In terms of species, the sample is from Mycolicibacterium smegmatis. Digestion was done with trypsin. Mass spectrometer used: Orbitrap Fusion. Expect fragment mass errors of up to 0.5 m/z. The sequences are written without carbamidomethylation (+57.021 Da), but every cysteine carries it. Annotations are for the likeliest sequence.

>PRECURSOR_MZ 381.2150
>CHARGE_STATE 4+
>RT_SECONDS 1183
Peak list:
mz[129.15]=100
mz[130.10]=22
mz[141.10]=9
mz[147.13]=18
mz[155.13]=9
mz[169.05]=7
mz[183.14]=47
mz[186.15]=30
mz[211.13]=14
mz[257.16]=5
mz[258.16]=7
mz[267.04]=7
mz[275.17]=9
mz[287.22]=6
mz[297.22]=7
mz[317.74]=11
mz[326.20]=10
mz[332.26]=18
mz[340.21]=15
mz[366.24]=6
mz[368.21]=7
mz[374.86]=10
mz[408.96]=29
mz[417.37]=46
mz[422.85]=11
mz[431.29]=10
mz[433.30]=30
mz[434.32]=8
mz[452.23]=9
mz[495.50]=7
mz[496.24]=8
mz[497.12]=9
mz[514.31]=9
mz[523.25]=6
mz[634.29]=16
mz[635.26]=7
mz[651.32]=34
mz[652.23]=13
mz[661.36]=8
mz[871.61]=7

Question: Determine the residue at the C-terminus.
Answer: Lysine, K.

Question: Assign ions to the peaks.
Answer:
y_1-H2O: 129.15
y_1: 147.13
b_2-NH3: 183.14
y_2-H2O: 257.16
y_2: 275.17
b_3-NH3: 297.22
b_6 2+: 326.20
y_3: 332.26
b_4-NH3: 368.21
b_7 2+: 374.86
b_8 2+: 431.29
y_4: 433.30
y_4 isotope: 434.32
b_5-H2O or b_9 2+: 496.24
b_5: 514.31
b_6-NH3: 634.29
b_6-NH3 isotope: 635.26
b_6: 651.32
b_6 isotope: 652.23
y_6: 661.36
y_8: 871.61

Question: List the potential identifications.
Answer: KANAEHPIEVTGKK
Estimated probability: 99%

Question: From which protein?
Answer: Ketol-acid reductoisomerase (NADP(+)) (ilvC, A0QUX8), residues 308 to 321.